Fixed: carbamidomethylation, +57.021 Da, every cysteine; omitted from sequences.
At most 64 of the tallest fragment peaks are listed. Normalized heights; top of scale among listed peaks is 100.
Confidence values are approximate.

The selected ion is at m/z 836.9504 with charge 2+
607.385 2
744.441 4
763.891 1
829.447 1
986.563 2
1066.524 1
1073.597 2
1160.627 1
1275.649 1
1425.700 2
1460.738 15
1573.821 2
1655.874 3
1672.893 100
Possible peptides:
1) VIGQDSSEIHFK(hib)VK (confidence 85%)
2) other (confidence 15%)
PTMs: hydroxyisobutyrylation on K12
Calculated mass: 1671.8832 Da
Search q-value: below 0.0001
Source protein: Small ubiquitin-related modifier 1 (Sumo1, P63166)
Protein positions: 26-39
Organism: Mus musculus
Order not fixed by the main ion series: G3-Q4, E8-I9, F11-V13
Annotated peaks:
y4 607.385
y5 744.441
b13++ 763.891
y7 986.563
b10 1066.524
y8 1073.597
y9 1160.627
y10 1275.649
y12 1460.738
y13 1573.821
parent 1672.893

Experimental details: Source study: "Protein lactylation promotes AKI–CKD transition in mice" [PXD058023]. The biological material was derived from Mus musculus. Sample conditions: material: kidney. The digest was prepared with trypsin. Instrument for these spectra: timsTOF Pro. Note that fragments of known charge are reported as if singly charged.